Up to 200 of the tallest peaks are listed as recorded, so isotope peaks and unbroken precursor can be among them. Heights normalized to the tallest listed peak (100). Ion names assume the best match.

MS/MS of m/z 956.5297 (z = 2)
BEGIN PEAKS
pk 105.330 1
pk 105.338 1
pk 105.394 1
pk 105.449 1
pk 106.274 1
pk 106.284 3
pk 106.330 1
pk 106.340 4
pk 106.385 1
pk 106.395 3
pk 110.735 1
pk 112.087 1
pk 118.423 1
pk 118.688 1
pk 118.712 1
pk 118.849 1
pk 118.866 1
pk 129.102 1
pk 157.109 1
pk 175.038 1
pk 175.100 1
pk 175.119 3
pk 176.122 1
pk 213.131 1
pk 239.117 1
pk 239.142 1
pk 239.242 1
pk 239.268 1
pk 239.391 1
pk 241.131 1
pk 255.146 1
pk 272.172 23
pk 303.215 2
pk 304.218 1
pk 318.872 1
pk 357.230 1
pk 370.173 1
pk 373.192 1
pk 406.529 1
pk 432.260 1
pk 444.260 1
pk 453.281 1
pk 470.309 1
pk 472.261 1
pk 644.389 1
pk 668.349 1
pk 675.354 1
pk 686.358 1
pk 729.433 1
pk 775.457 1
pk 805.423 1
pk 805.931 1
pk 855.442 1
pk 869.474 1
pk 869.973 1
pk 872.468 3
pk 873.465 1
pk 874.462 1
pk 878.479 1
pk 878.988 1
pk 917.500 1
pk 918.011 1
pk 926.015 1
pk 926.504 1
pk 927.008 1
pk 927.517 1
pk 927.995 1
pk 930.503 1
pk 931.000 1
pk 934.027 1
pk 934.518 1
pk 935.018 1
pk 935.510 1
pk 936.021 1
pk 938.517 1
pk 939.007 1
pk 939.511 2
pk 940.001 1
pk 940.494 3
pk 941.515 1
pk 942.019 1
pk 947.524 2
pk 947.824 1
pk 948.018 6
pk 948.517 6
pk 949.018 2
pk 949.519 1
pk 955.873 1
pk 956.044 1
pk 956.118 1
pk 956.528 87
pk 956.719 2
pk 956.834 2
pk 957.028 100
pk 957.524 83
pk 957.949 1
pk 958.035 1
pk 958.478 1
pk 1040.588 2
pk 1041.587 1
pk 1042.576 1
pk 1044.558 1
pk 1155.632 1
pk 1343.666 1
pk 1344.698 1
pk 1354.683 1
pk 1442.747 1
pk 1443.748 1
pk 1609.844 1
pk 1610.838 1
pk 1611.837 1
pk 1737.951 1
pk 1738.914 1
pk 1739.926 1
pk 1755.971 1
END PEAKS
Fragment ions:
  175.119 y1 +R
  303.215 y2 +K
  432.260 y3 +E
  1040.588 y9
  1442.747 y13
  878.479 y16^2 +TVI
  357.230 b3 +RTV
  470.309 b4 +I
  872.468 b8
  1044.558 b10 +TA
  1609.844 b15
  805.423 b15^2
  1737.951 b16 +K
  869.474 b16^2
  157.109 y1-H2O
  1738.914 y16-NH3
  241.131 b2-NH3
  453.281 b4-NH3
  855.442 b8-NH3
  675.354 b13-H2O^2
  947.524 precursor-H2O^2
  948.018 precursor-NH3^2
  956.528 precursor^2
  112.087 immonium R-NH3
  176.122 y1 13C
  304.218 y2 13C
  805.931 b15^2 13C
  869.973 b16^2 13C
  873.465 b8 13C
  874.462 b8 13C2
  878.988 y16^2 13C
  948.517 precursor-NH3^2 13C
  949.018 precursor-NH3^2 13C2
  949.519 precursor-NH3^2 13C3
  957.028 precursor^2 13C
  957.524 precursor^2 13C2
  1041.587 y9 13C
  1443.748 y13 13C
  1610.838 b15 13C
  1611.837 b15 13C2
  1739.926 y16-NH3 13C
Match: RTVIVGMDTAHSVLEKR, probability 90%
Mods: none | Formula: C81H142N26O25S | Theoretical neutral mass: 1911.0360 Da | Precursor error: +4.6 ppm | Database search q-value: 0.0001 | Taxon: Methanococcus maripaludis | Order taken from the database: T2-V3, V5-D8, T9-A10, H11-L14

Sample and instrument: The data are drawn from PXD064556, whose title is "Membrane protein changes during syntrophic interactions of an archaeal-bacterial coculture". Species listed for the study: Nitratidesulfovibrio vulgaris str. Hildenborough and Methanococcus maripaludis S2. Sample conditions: treatment: monoculture; material: whole cells; medium: CCMA medium, anaerobic, 37 °C; time: stationary phase. Proteins were digested with trypsin. Measured on Orbitrap Exploris 480 (HCD).